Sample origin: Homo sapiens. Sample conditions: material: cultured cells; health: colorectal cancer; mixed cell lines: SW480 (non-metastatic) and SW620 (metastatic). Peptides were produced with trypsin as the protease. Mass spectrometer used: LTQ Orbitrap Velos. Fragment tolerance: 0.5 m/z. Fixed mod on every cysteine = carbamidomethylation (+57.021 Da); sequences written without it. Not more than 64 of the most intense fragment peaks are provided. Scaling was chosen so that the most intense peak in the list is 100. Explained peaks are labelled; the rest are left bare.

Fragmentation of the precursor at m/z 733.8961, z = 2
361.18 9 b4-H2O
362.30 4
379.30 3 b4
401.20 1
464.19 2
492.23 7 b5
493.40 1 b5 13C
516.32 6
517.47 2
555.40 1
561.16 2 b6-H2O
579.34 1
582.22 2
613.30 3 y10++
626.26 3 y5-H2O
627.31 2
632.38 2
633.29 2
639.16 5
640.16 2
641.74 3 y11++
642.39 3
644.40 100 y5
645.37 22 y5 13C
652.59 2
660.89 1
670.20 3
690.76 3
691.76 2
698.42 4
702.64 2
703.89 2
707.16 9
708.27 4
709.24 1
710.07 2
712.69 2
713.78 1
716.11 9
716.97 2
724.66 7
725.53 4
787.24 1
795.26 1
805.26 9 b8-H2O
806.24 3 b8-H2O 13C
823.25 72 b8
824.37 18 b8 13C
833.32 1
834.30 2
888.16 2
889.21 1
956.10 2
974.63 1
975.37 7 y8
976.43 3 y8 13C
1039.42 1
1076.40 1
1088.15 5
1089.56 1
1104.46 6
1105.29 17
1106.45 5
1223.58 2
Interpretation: LAGHLSEDPRFPK
Confidence: 0.99
Modified residues: none | Chemical formula: C66H103N19O19 | Calculated mass: 1465.7678 Da | Mass error: +6.7 ppm | Bond coverage: 5 of 12 | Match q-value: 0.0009 | Protein match: Sulfhydryl oxidase 2 (QSOX2, Q6ZRP7) | Taxon: Homo sapiens | Precursor neutral mass: 1465.778 Da | Residues the ladder does not order: L1-A2, S6-D8, P9-K13